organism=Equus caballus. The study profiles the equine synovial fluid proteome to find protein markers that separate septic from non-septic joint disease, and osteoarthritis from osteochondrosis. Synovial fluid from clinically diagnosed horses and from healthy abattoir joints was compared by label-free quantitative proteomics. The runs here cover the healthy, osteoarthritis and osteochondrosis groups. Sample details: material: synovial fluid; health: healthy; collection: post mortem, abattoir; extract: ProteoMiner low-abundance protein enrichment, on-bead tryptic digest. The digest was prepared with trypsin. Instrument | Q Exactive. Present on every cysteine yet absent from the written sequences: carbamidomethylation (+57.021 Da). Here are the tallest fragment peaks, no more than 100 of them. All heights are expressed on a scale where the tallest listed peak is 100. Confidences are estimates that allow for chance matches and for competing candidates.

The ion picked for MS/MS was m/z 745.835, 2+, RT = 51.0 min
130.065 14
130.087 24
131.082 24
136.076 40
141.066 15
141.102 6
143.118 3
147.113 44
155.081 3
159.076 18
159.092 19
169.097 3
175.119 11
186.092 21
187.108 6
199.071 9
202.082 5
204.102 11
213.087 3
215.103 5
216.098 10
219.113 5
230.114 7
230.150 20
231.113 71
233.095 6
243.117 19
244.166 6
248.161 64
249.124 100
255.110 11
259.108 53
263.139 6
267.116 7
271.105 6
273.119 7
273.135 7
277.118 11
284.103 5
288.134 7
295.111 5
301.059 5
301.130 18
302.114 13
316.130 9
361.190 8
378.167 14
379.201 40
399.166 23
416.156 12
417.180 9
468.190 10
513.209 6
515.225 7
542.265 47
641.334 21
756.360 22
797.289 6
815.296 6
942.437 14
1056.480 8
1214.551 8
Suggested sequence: EFGTNWDVYMTK
Est. probability: 0.99
Other contenders: none close
Mods: none
Monoisotopic mass: 1489.6548 Da
Precursor neutral mass: 1489.655 Da
Order not fixed by the main ion series: E1-F2, G3-T4
Peak labels:
| m/z | ion |
|---|---|
| 130.087 | y1-NH3 |
| 131.082 | internal-GT-CO |
| 136.076 | Y immonium |
| 141.066 | internal-GT-H2O |
| 147.113 | y1 |
| 159.076 | internal-GT |
| 159.092 | W immonium |
| 187.108 | internal-DV-CO |
| 215.103 | internal-DV |
| 216.098 | internal-TN |
| 230.150 | y2-H2O |
| 233.095 | internal-MT |
| 248.161 | y2 |
| 249.124 | a2 |
| 255.110 | internal-GTN-H2O |
| 259.108 | b2-H2O |
| 263.139 | internal-VY |
| 267.116 | internal-YM-CO |
| 273.119 | internal-GTN |
| 273.135 | internal-NW-CO |
| 277.118 | b2 |
| 295.111 | internal-YM |
| 301.130 | internal-NW |
| 302.114 | internal-WD |
| 316.130 | b3-H2O |
| 361.190 | y3-H2O |
| 378.167 | internal-DVY |
| 379.201 | y3 |
| 416.156 | internal-NWD |
| 417.180 | b4-H2O |
| 515.225 | internal-NWDV |
| 542.265 | y4 |
| 641.334 | y5 |
| 756.360 | y6 |
| 942.437 | y7 |
| 1056.480 | y8 |
| 1214.551 | y10 |